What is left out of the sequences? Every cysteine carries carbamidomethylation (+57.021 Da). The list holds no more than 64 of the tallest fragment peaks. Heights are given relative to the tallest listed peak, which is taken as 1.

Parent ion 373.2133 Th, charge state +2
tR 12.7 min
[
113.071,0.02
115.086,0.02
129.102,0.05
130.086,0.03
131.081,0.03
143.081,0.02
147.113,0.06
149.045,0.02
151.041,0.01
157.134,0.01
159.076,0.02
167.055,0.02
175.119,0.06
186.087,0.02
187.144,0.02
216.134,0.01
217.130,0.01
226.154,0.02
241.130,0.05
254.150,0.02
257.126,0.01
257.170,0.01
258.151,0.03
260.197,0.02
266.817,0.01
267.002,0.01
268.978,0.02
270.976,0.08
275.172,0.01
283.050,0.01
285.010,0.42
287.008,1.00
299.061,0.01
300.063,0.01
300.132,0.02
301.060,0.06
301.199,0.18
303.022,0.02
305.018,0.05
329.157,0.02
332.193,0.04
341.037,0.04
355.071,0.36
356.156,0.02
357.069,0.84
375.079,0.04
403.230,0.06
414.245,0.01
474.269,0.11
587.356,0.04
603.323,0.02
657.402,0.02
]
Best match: GTIAAGQK
ID confidence: 90%
Other possibilities: -
Matched intensity: 11%
Annotated peaks:
y1-H2O	129.102
y1-NH3	130.086
a2	131.081
y1	147.113
b2	159.076
b3-H2O	254.150
y2	275.172
y3	332.193
y4	403.230
y5	474.269
y6	587.356

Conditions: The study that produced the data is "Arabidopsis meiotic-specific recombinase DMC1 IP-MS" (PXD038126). Sample organism: Arabidopsis thaliana. Experimental condition: treatment: anti-FLAG immunoprecipitation. Digested with trypsin. Instrument used: Orbitrap Fusion Lumos. Fragmentation used: HCD.